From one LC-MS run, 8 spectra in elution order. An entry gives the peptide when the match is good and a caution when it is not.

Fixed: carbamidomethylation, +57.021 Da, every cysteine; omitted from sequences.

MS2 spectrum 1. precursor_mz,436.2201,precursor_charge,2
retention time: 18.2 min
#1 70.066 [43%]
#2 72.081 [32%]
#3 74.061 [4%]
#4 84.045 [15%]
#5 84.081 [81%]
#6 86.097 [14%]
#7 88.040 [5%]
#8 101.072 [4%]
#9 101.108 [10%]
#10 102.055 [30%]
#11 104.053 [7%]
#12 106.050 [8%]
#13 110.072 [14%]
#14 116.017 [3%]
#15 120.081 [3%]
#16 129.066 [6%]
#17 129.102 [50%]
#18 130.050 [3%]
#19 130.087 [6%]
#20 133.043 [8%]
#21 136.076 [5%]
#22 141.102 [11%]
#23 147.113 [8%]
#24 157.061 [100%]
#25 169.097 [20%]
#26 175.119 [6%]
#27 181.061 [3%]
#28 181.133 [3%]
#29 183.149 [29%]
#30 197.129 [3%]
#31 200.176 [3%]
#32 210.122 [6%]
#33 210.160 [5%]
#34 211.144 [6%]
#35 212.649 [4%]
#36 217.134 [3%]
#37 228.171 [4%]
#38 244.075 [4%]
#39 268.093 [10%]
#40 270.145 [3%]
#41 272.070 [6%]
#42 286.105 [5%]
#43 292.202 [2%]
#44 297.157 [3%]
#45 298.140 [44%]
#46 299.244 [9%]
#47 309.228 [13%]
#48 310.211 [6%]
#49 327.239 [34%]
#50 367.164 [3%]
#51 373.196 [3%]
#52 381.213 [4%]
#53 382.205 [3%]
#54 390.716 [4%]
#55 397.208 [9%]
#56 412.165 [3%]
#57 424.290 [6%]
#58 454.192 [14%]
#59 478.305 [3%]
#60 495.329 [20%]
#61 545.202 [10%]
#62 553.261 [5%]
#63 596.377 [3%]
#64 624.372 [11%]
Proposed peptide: KVVPAECS[-18.0106]
Match probability: 90%
Chemical formula: C37H62N10O12S
Calculated monoisotopic mass: 870.4269 Da
Mass error: -1.5 ppm
Explained intensity: 52%
Measured neutral mass: 870.426 Da
Annotated peaks:
88.040  y1 +S[-18.0106]
545.202  y5
228.171  b2 +KV
327.239  b3 +V
424.290  b4 +P
212.649  b4++
495.329  b5 +A
624.372  b6 +E
210.160  b2-H2O
211.144  b2-NH3
309.228  b3-H2O
310.211  b3-NH3
478.305  b5-NH3
101.108  a1
200.176  a2
299.244  a3
596.377  a6
298.140  internal PAE
397.208  internal VPAE
70.066  Imm-P
72.081  Imm-V
84.045  Imm-E-H2O
84.081  Imm-K-NH3
102.055  Imm-E
133.043  Imm-C(cam)

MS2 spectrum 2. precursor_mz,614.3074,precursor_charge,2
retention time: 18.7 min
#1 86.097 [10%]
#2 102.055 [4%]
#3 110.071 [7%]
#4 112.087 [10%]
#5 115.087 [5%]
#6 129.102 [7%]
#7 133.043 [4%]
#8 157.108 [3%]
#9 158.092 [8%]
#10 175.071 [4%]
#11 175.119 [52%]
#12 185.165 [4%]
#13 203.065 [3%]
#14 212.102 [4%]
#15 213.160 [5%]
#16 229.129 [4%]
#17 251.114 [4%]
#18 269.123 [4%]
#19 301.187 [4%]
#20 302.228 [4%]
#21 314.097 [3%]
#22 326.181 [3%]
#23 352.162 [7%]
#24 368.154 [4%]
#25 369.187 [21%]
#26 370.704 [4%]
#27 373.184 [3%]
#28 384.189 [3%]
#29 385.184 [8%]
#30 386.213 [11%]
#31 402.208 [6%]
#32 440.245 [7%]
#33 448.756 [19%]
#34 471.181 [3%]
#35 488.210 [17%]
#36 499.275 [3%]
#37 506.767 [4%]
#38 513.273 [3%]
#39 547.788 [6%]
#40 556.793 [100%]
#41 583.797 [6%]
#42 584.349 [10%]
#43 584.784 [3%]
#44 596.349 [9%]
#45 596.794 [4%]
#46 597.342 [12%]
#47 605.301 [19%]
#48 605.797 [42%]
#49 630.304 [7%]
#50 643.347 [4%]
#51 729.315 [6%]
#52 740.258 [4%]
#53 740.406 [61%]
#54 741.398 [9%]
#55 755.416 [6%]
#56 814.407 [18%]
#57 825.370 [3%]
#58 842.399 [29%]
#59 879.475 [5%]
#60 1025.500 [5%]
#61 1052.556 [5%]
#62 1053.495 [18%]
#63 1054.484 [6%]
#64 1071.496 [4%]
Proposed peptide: DTDRPSGIPNR
Match probability: 75%
Competing matches: another sequence or form - 25%
Measured neutral mass: 1226.600 Da
Annotated peaks:
175.119  y1 +R
386.213  y3 +PN
643.347  y6 +SGI
740.406  y7 +P
370.704  y7++
448.756  y8++ +R
556.793  y10++ +TD
488.210  b4
729.315  b7 +PSG
842.399  b8 +I
1053.495  b10 +PN
157.108  y1-H2O
158.092  y1-NH3
369.187  y3-NH3
879.475  y8-NH3
440.245  y8-NH3++
547.788  y10-H2O++
314.097  b3-H2O
471.181  b4-NH3
825.370  b8-NH3
814.407  a8
1025.500  a10
605.301  prec-H2O++
605.797  prec-NH3++
212.102  internal PN
373.184  internal TDR
86.097  Imm-L/I
112.087  Imm-R-NH3

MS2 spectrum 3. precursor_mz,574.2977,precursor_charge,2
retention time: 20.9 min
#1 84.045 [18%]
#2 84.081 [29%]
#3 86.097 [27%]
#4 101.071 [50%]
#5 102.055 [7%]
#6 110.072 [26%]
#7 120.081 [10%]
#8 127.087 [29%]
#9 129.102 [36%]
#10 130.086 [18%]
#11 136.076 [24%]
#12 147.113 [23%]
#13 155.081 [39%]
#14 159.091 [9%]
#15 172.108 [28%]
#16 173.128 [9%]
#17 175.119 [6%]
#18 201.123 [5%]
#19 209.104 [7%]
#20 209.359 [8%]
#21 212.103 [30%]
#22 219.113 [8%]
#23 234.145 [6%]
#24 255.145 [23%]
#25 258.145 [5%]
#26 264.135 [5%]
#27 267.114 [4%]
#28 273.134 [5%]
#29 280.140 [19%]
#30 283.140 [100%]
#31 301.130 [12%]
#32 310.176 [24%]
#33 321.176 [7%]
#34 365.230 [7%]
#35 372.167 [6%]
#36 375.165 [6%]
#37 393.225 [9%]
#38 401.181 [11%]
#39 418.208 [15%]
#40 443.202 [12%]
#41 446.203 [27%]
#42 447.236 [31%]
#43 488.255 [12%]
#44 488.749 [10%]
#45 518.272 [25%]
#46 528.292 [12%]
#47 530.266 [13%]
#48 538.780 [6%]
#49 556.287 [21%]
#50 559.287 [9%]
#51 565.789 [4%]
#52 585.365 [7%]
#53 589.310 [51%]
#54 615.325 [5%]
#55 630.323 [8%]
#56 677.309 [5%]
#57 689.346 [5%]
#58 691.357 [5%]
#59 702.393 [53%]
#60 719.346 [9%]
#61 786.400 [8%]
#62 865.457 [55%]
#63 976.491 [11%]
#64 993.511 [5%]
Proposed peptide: [+26.0157]-AGQYLAAHYK
Match probability: 70%
Competing matches: another sequence or form - 30%
Measured neutral mass: 1146.581 Da
Annotated peaks:
147.113  y1 +K
310.176  y2 +Y
447.236  y3 +H
518.272  y4 +A
589.310  y5 +A
702.393  y6 +L
865.457  y7 +Y
993.511  y8 +Q
155.081  b2 +[+26.0157]-AG
283.140  b3 +Q
446.203  b4 +Y
559.287  b5 +L
630.323  b6 +A
129.102  y1-H2O
130.086  y1-NH3
976.491  y8-NH3
488.749  y8-NH3++
127.087  a2
255.145  a3
418.208  a4
565.789  prec-NH3++
209.104  internal AH
273.134  internal HY-CO
280.140  internal AAH
301.130  internal HY
372.167  internal AHY
393.225  internal LAAH
443.202  internal AAHY
84.045  Imm-Q-NH3
84.081  Imm-K-NH3
86.097  Imm-L/I
101.071  Imm-Q
110.072  Imm-H
136.076  Imm-Y

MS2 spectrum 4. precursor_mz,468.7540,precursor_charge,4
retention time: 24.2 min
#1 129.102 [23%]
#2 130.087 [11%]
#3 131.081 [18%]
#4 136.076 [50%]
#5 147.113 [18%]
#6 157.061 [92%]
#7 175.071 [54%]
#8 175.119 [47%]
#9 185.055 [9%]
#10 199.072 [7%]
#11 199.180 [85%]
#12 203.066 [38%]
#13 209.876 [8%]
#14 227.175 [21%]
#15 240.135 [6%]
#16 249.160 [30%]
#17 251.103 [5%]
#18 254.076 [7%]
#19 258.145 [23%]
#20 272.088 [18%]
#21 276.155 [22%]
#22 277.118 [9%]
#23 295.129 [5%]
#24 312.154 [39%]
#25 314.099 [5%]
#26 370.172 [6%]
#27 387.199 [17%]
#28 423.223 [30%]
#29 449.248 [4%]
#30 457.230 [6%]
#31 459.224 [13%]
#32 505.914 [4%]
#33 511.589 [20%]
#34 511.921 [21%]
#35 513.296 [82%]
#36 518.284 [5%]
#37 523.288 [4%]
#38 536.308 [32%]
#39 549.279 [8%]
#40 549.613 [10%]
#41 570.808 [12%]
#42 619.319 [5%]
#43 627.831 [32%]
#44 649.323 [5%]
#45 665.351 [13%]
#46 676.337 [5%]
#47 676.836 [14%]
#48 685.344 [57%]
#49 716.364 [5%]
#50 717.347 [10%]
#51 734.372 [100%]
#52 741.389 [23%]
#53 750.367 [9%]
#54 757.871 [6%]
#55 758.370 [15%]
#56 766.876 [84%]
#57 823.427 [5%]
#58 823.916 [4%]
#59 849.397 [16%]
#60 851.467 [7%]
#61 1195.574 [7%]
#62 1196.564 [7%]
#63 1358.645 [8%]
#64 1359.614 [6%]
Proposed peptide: LLIYDNDKR[+14.0157]PSGVPDR
Match probability: 30%
Competing matches: another sequence or form - 70%
Measured neutral mass: 1870.987 Da
Annotated peaks:
175.119  y1 +R
387.199  y3 +PD
449.248  y8++
513.296  y9++ +K
570.808  y10++ +D
627.831  y11++ +N
685.344  y12++ +D
457.230  y12+++
766.876  y13++ +Y
511.589  y13+++
549.279  y14+++ +I
227.175  b2 +LL
370.172  y3-NH3
619.319  y11-NH3++
676.337  y12-H2O++
676.836  y12-NH3++
757.871  y13-H2O++
758.370  y13-NH3++
199.180  a2
312.154  internal VPD
136.076  Imm-Y
511.921  y13+++ isotope
549.613  y14+++ isotope

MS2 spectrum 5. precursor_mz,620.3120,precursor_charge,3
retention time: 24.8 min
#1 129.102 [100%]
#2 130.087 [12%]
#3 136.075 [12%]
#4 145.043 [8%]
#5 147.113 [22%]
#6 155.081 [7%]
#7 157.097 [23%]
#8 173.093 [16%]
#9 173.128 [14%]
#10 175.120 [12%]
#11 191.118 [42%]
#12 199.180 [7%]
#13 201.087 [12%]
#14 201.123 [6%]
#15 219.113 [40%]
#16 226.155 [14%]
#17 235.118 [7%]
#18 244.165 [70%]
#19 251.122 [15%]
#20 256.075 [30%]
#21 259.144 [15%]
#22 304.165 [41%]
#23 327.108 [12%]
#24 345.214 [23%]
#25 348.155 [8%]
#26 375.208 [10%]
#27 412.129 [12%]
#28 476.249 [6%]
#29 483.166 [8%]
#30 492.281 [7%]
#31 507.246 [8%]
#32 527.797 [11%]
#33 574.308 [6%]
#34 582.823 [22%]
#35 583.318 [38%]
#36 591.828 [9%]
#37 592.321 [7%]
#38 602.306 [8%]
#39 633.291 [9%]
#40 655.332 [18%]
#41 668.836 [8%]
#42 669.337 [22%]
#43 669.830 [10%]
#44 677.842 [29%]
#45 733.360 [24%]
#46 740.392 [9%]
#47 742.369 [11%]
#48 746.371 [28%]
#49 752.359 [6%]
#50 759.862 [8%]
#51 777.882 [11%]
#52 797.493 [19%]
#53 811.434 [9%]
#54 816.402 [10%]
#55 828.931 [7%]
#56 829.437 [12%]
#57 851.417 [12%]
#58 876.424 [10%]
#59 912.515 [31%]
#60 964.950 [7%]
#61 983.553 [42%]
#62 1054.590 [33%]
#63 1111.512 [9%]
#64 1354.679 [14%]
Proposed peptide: DQTIRFDHVITNENR at M+1
Match probability: 70%
Competing matches: another sequence or form - 30%
Measured neutral mass: 1857.914 Da (M+1 peak)
Annotated peaks:
175.120  y1 +R
633.291  y5
876.424  b7
507.246  b8++ +H
655.332  b11-NH3++

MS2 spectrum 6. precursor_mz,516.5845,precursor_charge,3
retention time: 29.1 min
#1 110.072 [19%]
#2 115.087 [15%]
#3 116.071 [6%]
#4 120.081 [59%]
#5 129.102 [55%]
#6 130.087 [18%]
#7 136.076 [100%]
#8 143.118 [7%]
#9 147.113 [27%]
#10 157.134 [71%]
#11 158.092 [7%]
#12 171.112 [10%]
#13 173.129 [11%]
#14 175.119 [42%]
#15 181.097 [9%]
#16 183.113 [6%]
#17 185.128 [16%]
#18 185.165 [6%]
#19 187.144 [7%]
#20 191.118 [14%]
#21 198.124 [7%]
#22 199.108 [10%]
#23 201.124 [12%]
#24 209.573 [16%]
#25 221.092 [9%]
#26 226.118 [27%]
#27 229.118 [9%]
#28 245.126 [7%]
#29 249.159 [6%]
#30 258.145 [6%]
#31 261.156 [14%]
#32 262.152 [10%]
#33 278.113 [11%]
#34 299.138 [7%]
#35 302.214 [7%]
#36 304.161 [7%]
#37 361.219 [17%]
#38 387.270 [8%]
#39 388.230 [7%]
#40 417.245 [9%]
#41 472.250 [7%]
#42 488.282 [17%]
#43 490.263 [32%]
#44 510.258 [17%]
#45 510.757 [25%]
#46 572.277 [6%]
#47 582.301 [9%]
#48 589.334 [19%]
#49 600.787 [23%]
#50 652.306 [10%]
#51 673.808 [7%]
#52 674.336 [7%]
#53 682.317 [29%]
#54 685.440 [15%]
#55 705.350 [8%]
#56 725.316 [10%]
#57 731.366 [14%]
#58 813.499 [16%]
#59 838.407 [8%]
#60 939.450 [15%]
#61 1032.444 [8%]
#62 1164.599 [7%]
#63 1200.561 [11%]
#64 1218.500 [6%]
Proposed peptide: ALYGGFTIQNEANK and a sodium ion in place of a proton (+21.982 Da), position not fixed by the fragments
Match probability: 90%
Measured neutral mass: 1546.732 Da
Annotated peaks:
147.113  y1 +K
261.156  y2 +N
299.138  y5++ +NE[+21.9819]A
725.316  y6 +Q
838.407  y7 +I
939.450  y8 +T
572.277  y10++ +GF
1200.561  y11 +G
600.787  y11++
682.317  y12++ +Y
185.128  b2 +AL
129.102  y1-H2O
130.087  y1-NH3
673.808  y12-NH3++
157.134  a2
221.092  internal YG
278.113  internal YGG
490.263  internal FTIQ
120.081  Imm-F
136.076  Imm-Y

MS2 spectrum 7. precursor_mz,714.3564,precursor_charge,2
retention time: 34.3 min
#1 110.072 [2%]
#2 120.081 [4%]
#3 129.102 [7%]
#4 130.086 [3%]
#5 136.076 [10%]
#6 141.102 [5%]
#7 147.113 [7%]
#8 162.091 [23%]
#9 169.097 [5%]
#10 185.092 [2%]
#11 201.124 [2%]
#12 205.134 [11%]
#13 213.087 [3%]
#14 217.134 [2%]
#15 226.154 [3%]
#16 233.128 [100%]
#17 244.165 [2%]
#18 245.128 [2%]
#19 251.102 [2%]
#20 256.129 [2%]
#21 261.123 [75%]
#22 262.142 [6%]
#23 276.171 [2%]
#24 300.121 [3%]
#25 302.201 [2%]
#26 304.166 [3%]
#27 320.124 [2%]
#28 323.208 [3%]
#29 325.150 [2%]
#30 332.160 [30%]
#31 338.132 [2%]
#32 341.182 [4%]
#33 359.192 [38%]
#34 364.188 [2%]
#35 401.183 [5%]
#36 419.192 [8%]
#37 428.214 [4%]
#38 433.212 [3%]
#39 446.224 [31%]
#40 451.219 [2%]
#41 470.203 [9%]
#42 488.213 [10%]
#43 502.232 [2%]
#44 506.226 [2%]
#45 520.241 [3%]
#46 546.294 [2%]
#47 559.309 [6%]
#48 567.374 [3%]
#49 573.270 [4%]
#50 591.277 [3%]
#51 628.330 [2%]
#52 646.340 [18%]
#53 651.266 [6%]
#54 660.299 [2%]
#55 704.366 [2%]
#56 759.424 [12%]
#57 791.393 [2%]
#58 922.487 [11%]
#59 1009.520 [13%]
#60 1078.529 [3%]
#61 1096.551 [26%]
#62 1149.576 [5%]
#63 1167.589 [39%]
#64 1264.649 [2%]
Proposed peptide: [+26.0157]-YAASSYLSLSPDK
Match probability: 60%
Competing matches: another sequence or form - 40%
Measured neutral mass: 1426.698 Da
Annotated peaks:
147.113  y1 +K
262.142  y2 +D
359.192  y3 +P
446.224  y4 +S
559.309  y5 +L
646.340  y6 +S
759.424  y7 +L
922.487  y8 +Y
1009.520  y9 +S
1096.551  y10 +S
1167.589  y11 +A
261.123  b2 +[+26.0157]-YA
332.160  b3 +A
419.192  b4 +S
506.226  b5 +S
129.102  y1-H2O
130.086  y1-NH3
341.182  y3-H2O
428.214  y4-H2O
628.330  y6-H2O
1149.576  y11-H2O
401.183  b4-H2O
488.213  b5-H2O
162.091  a1
233.128  a2
304.166  a3
185.092  internal SP
201.124  internal LS
213.087  internal PD
251.102  internal SY
300.121  internal SPD
320.124  internal SSY-H2O
338.132  internal SSY
364.188  internal SYL
451.219  internal SSYL
136.076  Imm-Y

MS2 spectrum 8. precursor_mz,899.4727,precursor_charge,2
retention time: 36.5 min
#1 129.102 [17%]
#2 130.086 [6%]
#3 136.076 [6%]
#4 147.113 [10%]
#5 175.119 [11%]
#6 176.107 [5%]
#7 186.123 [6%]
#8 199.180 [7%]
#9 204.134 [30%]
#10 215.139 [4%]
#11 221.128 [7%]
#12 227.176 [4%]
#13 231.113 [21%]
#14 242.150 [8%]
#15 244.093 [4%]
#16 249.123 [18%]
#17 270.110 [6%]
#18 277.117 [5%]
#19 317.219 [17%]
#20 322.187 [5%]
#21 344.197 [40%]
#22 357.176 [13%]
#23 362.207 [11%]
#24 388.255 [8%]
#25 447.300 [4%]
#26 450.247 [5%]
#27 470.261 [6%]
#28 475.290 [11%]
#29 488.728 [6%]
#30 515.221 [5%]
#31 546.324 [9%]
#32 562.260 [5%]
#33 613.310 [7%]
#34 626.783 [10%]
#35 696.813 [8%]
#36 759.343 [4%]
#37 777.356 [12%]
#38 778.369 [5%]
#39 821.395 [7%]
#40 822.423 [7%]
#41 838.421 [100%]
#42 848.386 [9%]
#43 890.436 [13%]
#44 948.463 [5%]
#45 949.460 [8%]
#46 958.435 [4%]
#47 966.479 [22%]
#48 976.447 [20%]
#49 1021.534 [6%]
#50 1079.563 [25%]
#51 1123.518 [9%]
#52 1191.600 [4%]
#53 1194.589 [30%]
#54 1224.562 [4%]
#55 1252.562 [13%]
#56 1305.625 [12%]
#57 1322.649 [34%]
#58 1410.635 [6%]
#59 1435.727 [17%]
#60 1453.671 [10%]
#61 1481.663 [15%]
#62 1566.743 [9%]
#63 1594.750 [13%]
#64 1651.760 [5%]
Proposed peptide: FTIIQDLQPQYQFR at M+1
Match probability: 99%
Chemical formula: C84H125N21O23
Calculated monoisotopic mass: 1795.9257 Da
Explained intensity: 57%
Measured neutral mass: 1796.931 Da (M+1 peak)
Annotated peaks:
175.119  y1 +R
322.187  y2 +F
450.247  y3 +Q
613.310  y4 +Y
838.421  y6 +PQ
966.479  y7 +Q
1079.563  y8 +L
1194.589  y9 +D
1322.649  y10 +Q
1435.727  y11 +I
249.123  b2 +FT
362.207  b3 +I
475.290  b4 +I
821.395  y6-NH3
949.460  y7-NH3
1305.625  y10-NH3
231.113  b2-H2O
344.197  b3-H2O
221.128  a2
199.180  internal II-CO
215.139  internal TI
227.176  internal II
242.150  internal IQ
244.093  internal QD
357.176  internal IQD
470.261  internal IIQD
136.076  Imm-Y

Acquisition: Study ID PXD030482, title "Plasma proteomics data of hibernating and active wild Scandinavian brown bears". Derived from Ursus arctos arctos. Sample conditions: material: blood plasma (EDTA); extract: 50K MWCO filter permeate. Proteolytic enzyme: trypsin. The spectra come from Q Exactive HF, and fragmentation was by HCD.